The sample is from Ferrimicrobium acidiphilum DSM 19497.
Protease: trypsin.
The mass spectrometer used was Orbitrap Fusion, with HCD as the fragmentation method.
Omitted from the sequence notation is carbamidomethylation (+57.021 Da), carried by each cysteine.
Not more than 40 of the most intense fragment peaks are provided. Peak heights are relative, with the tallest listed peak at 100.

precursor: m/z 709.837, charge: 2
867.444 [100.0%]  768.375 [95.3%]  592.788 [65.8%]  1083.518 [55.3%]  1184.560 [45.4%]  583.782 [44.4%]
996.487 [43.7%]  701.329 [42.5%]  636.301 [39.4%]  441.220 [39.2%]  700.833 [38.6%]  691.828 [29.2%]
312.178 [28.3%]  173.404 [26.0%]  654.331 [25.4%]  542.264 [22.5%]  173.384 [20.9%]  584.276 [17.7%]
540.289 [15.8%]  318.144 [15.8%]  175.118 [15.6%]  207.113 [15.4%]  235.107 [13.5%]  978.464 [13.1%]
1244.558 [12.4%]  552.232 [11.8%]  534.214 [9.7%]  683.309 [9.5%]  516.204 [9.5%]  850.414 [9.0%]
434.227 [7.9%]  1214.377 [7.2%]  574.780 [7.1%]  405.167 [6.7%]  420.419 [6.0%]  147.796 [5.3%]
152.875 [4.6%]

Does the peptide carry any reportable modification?
No, nothing to report.

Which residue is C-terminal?
It is arginine (R).

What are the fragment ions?
- y1, 175.118
- y2, 312.178
- y3, 441.220
- y4, 540.289
- y5, 654.331
- y6, 768.375
- y7, 867.444
- y7^2+, 434.227
- y8, 996.487
- y9, 1083.518
- y9^2+, 542.264
- y10, 1184.560
- y10^2+, 592.788
- y11^2+, 636.301
- b2, 235.107
- b5, 552.232
- b11, 1244.558
- y7-NH3, 850.414
- y10-H2O^2+, 583.782
- y10-NH3^2+, 584.276
- b3-H2O, 318.144
- b5-H2O, 534.214
- a2, 207.113
- prec-H2O^2+, 700.833
- prec-NH3^2+, 701.329

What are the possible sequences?
FSTSEVNNVEHR (99%)

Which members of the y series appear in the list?
y1, y2, y3, y4, y5, y6, y7, y8, y9, y10 and y11.

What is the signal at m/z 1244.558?
The signal at m/z 1244.558 is annotated b11: the first 11 residues (FSTSEVNNVEH), charge 1+.

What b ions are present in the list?
b2, b5 and b11.